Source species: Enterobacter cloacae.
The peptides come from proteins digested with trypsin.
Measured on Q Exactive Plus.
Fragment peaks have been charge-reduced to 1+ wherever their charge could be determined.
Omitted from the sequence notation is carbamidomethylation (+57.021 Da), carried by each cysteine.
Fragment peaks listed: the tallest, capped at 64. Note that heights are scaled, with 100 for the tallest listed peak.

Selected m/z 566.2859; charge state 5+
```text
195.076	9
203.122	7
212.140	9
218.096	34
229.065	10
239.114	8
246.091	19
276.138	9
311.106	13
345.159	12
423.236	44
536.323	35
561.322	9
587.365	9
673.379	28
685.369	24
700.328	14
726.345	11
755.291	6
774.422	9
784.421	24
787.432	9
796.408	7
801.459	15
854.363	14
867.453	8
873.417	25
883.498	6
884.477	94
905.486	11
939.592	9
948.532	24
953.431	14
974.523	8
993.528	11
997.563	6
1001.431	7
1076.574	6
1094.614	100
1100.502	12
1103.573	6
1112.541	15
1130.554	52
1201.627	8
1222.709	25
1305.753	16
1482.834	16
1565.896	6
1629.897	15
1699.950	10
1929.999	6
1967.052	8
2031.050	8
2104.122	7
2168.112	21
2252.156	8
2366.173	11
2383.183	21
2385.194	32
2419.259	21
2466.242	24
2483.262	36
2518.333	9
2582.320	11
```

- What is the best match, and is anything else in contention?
  NMVVDTHTANDFIM[Oxidation]KPLPNHLFTR - confident

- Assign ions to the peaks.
  1094.614 -> y9; 884.477 -> y7; 423.236 -> y3; 2483.262 -> y21; 536.323 -> y4; 218.096 -> a2; 673.379 -> y5; 1222.709 -> y10; 2466.242 -> y21-NH3; 685.369 -> y11 2+; 2419.259 -> y21-CH4SO; 2168.112 -> y18; 246.091 -> b2; 1305.753 -> y11-CH4SO; 1482.834 -> y12; 1629.897 -> y13; 345.159 -> b3; 2582.320 -> y22; 2366.173 -> y20-H2O; 229.065 -> b2-NH3; 787.432 -> y6; 2518.333 -> y22-CH4SO; 276.138 -> internal-M[Oxidation]K; 239.114 -> internal-TH; 1967.052 -> y17-CH4SO; 867.453 -> y7-NH3; 2031.050 -> y17; 2252.156 -> y19-NH3; 2104.122 -> y18-CH4SO; 1929.999 -> y16; 1565.896 -> y13-CH4SO; 997.563 -> y8

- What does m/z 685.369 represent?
  Identity of m/z 685.369: y11 2+ - the last 11 residues (MKPLPNHLFTR), charge 2+.

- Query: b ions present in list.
  b2 and b3.